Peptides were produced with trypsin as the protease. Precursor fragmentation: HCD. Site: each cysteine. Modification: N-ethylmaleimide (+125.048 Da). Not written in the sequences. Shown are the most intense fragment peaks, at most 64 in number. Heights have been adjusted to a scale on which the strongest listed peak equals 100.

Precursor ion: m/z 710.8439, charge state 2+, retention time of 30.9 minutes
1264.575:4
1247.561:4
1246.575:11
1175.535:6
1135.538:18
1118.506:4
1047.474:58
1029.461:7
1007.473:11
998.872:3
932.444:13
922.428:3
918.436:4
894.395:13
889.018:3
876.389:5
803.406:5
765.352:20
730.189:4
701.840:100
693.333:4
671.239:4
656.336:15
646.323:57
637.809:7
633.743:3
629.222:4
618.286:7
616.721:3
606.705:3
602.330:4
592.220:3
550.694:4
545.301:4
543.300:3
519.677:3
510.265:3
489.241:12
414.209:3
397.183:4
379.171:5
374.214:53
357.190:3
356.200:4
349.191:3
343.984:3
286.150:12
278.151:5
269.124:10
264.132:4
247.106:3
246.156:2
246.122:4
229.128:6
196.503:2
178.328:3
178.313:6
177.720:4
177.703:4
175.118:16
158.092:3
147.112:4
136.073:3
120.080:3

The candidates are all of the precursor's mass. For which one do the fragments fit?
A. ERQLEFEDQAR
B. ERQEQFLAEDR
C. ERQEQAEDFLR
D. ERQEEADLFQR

The answer is A, ERQLEFEDQAR.

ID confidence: near certain, 99%
Marked peaks: 701.840 parent-H2O++, 1047.474 b8, 646.323 y10++, 374.214 y3, 765.352 y6, 1135.538 y9, 175.118 y1, 656.336 b5, 932.444 b7, 894.395 y7, 489.241 y4, 286.150 b2, 1007.473 y8, 1246.575 b10, 269.124 b2-NH3, 618.286 y5, 1029.461 b8-H2O, 637.809 y10-NH3++, 1175.535 b9, 229.128 y2-NH3, 803.406 b6, 876.389 y7-H2O, 397.183 b3-NH3, 1118.506 y9-NH3, 120.080 Imm-F, 158.092 y1-NH3, 510.265 b4-NH3, 414.209 b3, 357.190 y3-NH3, 246.156 y2